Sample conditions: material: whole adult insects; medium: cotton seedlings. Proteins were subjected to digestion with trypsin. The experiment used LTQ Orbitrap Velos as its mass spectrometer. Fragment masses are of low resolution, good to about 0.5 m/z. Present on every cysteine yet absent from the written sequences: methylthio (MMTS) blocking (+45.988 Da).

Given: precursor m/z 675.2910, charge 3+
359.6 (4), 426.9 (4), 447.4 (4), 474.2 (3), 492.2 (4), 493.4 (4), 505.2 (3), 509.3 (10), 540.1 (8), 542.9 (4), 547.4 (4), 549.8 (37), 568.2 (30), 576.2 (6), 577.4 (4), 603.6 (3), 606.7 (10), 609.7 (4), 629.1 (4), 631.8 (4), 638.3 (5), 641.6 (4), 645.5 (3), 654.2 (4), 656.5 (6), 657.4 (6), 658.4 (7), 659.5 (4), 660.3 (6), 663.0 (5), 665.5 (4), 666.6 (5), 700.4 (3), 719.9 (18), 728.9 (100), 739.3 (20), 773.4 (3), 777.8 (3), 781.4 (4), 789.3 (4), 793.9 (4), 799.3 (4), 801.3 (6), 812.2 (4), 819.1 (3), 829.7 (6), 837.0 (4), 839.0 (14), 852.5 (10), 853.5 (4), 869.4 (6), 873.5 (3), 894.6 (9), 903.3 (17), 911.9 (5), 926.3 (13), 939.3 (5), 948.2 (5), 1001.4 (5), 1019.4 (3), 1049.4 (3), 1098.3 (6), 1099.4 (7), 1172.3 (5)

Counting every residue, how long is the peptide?
17 amino acid residues.

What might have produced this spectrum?
#1 SMEGYPFNPCLTEAQYK (99%)

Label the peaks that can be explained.
y12++ 728.9
y9++ 549.8
b5 568.2
y6 739.3
y12-H2O++ 719.9
y15++ 903.3
y14++ 839.0
b8 926.3
y4 509.3
y7 852.5
y10++ 606.7
y15-H2O++ 894.6
b16++ 939.3
y5 638.3
y8 1001.4
y7 isotope 853.5
b7 812.2